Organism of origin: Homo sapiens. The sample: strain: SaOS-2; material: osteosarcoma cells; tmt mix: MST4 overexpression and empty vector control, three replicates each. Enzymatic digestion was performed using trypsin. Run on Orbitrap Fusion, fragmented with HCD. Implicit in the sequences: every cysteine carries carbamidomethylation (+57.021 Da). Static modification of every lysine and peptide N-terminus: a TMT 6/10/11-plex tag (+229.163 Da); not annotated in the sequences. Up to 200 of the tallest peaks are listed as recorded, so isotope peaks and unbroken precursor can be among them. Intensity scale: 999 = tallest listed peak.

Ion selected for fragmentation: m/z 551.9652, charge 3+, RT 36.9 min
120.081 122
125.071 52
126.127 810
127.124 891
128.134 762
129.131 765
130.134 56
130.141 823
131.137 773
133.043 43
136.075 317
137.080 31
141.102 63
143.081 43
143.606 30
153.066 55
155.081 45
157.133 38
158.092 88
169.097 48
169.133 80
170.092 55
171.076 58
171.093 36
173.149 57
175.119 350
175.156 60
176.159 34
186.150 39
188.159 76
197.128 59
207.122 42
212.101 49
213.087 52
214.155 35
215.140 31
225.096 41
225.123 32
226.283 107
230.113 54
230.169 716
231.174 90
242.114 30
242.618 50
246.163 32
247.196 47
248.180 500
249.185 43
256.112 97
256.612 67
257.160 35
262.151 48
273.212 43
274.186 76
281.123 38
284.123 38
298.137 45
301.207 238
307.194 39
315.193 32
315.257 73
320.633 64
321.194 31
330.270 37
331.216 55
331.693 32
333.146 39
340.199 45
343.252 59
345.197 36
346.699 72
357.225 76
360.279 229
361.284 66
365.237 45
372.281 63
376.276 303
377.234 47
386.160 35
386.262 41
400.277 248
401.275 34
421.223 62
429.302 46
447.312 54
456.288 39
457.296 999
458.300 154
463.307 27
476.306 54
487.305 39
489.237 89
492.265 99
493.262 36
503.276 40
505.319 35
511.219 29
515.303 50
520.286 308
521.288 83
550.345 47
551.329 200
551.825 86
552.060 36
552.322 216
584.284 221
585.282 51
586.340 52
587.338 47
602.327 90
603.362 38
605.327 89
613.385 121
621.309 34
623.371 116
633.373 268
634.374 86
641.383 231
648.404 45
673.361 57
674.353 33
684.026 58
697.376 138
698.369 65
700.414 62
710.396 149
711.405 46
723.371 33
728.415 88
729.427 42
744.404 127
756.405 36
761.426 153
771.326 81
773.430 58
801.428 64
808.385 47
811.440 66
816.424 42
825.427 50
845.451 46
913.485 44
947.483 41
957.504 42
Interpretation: AVGPSSTQLYM[Oxidation]VR
Probability: 0.99
PTMs: oxidation on M11
Elemental formula: C69[13C]4H121N18[15N]O22S
Mass error: -1.3 ppm
Matched intensity: 63%
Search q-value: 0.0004
Species: Homo sapiens
Observed mass: 1652.874 Da
Stretches of unproven order: P4-S5
Assignments:
mz,ion
126.13,tag reporter
127.12,tag reporter
128.13,tag reporter
129.13,tag reporter
130.13,tag reporter
130.14,tag reporter
131.14,tag reporter
136.08,Y immonium
137.08,Y immonium 13C
158.09,y1-NH3
175.12,y1
230.17,tag ion
231.17,tag ion 13C
242.11,GPS internal
257.16,y2-NH3
273.21,a1
274.19,y2
301.21,b1
357.23,y3-CH4SO
372.28,a2
400.28,b2
421.22,y3
429.30,a3
457.30,b3
458.30,b3 13C
520.29,y4-CH4SO
521.29,y4-CH4SO 13C
584.28,y4
585.28,y4 13C
613.39,a5
623.37,b5-H2O
633.37,y5-CH4SO
634.37,y5-CH4SO 13C
641.38,b5
697.38,y5
700.41,a6
710.40,b6-H2O
711.41,b6-H2O 13C
728.42,b6
761.43,y6-CH4SO
808.39,y6-NH3
811.44,b7-H2O
825.43,y6
957.50,b8